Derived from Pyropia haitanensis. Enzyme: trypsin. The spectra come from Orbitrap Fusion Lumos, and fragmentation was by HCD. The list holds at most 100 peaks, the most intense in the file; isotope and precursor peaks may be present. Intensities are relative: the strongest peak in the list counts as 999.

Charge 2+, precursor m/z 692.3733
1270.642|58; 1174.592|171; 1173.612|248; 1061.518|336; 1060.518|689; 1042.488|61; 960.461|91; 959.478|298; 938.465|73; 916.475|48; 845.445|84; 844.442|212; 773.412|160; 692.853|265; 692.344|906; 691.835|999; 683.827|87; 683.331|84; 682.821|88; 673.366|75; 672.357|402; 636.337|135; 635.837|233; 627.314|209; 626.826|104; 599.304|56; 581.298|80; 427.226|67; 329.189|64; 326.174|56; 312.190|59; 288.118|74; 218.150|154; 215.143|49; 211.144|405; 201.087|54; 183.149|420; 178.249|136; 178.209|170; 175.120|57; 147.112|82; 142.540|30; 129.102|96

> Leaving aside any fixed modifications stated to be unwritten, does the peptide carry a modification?
No modification to report.

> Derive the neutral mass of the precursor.
Neutral mass = 2 × (m/z − 1.00728) = 1382.732 Da.

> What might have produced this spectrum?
{"LPLTDATPEVEAK": "secure"}

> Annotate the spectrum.
y1 at 147.112, y2 at 218.150, y6 at 672.357, y7 at 773.412, y8 at 844.442, y9 at 959.478, y10 at 1060.518, y11 at 1173.612, y12 at 1270.642, y12++ at 635.837, b2 at 211.144, b9 at 938.465, y1-H2O at 129.102, y3-H2O at 329.189, y10-H2O at 1042.488, y12-H2O++ at 626.826, y12-NH3++ at 627.314, a2 at 183.149, int(EA) at 201.087, int(TDA) at 288.118, int(PLT) at 312.190, int(PEV) at 326.174, int(PLTDAT) at 599.304, y12++ 13C at 636.337, y6 13C at 673.366, y8 13C at 845.445, y10 13C at 1061.518

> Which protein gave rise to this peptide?
Uncharacterized protein (I4F81_012744, A0ACC3CK57, Pyropia yezoensis), residues 336 to 348.

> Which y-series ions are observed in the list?
y1, y2, y6, y7, y8, y9, y10, y11 and y12.